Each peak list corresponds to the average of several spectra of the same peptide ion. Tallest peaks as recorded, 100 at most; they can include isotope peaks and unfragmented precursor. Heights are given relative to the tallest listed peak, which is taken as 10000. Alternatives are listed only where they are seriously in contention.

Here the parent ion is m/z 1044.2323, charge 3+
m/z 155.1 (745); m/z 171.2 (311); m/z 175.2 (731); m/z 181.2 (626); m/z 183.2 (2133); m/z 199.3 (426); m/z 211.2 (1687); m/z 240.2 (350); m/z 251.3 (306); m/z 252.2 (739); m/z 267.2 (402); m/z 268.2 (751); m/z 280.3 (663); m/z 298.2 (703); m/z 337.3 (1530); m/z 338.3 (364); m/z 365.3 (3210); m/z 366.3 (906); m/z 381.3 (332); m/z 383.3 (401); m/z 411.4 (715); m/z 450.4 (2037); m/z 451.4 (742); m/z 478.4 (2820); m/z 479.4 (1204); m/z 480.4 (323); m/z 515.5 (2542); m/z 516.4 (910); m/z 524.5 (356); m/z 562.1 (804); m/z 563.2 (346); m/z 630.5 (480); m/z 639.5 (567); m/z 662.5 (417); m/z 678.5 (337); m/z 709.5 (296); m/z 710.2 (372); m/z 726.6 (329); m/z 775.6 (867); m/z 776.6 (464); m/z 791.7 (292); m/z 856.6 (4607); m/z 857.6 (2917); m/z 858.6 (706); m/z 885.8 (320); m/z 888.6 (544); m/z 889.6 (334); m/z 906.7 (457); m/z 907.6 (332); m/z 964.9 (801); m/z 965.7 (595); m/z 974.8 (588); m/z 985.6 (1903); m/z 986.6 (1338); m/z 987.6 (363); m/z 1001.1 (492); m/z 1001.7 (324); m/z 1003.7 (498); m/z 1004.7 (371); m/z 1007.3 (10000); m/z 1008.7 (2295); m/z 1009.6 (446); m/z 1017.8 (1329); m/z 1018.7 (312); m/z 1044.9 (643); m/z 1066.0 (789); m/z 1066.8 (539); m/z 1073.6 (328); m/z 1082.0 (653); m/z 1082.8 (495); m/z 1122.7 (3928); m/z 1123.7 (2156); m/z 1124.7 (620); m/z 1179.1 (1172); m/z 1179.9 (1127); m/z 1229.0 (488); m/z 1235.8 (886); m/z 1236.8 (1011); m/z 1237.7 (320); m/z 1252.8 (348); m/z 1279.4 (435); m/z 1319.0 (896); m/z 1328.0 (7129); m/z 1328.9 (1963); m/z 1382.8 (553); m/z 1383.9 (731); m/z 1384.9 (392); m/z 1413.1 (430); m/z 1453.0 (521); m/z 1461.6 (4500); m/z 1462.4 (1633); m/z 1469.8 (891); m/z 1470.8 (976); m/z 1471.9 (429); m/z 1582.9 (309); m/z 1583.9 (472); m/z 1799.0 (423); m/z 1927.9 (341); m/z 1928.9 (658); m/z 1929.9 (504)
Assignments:
mz,ion
175.2,y_1 +R
515.5,y_5
630.5,y_6 +D
856.6,y_8 +PE
985.6,y_9 +E
1122.7,y_10 +H
562.1,y_10^2
1235.8,y_11 +L
1382.8,y_12 +F
1469.8,y_13 +S
1582.9,y_14 +L
964.9,y_17^2 +PTF
1179.1,y_21^2
211.2,b_2 +LP
365.3,b_4 +PG
478.4,b_5 +L
775.6,b_8 +PTV
888.6,b_9 +L
1001.7,b_10 +L
183.2,a_2
280.3,a_3
337.3,a_4
450.4,a_5
366.3,b_4 iso1
479.4,b_5 iso1
516.4,y_5 iso1
776.6,b_8 iso1
857.6,y_8 iso1
889.6,b_9 iso1
986.6,y_9 iso1
1123.7,y_10 iso1
Top hit: LPPGLPTVLLDSPTFLSFLHEPEDAAVVR
Posterior probability: 0.98
Calculated mass: 3129.6750 Da | Cleavages seen: 17 of 28 | Residues the ladder does not order: L1-P2, P3-G4, P6-V8, D11-S12, P13-F15, P22-E23, A25-V28

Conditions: In terms of species, the sample is from Zea mays. The peptide ions were fragmented by HCD. Fragment tolerance: 0.5 m/z.